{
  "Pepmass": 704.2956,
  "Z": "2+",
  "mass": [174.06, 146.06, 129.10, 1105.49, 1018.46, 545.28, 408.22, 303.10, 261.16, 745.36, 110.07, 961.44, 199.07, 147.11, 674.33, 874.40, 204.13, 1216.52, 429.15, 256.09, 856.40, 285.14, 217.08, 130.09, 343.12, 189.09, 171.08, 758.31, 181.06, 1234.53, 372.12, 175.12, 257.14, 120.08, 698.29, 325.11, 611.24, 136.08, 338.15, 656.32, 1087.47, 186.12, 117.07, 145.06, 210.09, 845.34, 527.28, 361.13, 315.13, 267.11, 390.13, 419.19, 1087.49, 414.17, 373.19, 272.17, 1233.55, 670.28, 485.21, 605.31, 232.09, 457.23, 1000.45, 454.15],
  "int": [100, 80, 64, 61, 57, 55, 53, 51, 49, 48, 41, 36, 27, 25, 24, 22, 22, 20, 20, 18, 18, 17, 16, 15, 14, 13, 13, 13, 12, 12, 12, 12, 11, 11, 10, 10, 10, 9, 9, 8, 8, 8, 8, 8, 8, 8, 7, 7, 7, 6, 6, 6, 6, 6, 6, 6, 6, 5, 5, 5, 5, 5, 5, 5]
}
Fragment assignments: 147.11: y1, 204.13: y2, 261.16: y3, 408.22: y4, 545.28: y5, 674.33: y6, 745.36: y7, 373.19: y7++, 874.40: y8, 961.44: y9, 1018.46: y10, 1105.49: y11, 1234.53: y12, 174.06: b1, 303.10: b2, 390.13: b3, 129.10: y1-H2O, 130.09: y1-NH3, 186.12: y2-H2O, 656.32: y6-H2O, 856.40: y8-H2O, 1000.45: y10-H2O, 1087.47: y11-H2O, 1216.52: y12-H2O, 372.12: b3-H2O, 429.15: b4-H2O, 146.06: a1, 117.07: int(SG-CO), 145.06: int(SG), 189.09: int(ES-CO), 199.07: int(ES-H2O), 217.08: int(ES), 232.09: int(SGS), 257.14: int(HF-CO), 267.11: int(EH), 285.14: int(HF), 338.15: int(AEH), 361.13: int(ESGS), 485.21: int(AEHF), 110.07: imm. H, 120.08: imm. F
Proposed sequence: [Acetyl]-MESGSEAEHFGGK, probability 0.99
Calculated monoisotopic mass: 1406.5772 Da
Cleavages seen: 12 of 12
Protein: SFRICE_019626 (SFRICE_019626, A0A2H1W1Y5)
Location: 1-13
Taxon: Spodoptera frugiperda

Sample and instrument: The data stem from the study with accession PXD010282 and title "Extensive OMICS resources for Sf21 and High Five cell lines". The study's record names Spodoptera frugiperda and Trichoplusia ni. Recorded for this sample: strain: Sf21; material: cells; extract: tryptic peptides, high pH reversed-phase prefractionated; method: MaxQuant Andromeda peak list, HCD FTMS. Proteolysis: trypsin. The peak lists were processed by MaxQuant, which moves fragments of known charge to their 1+ m/z.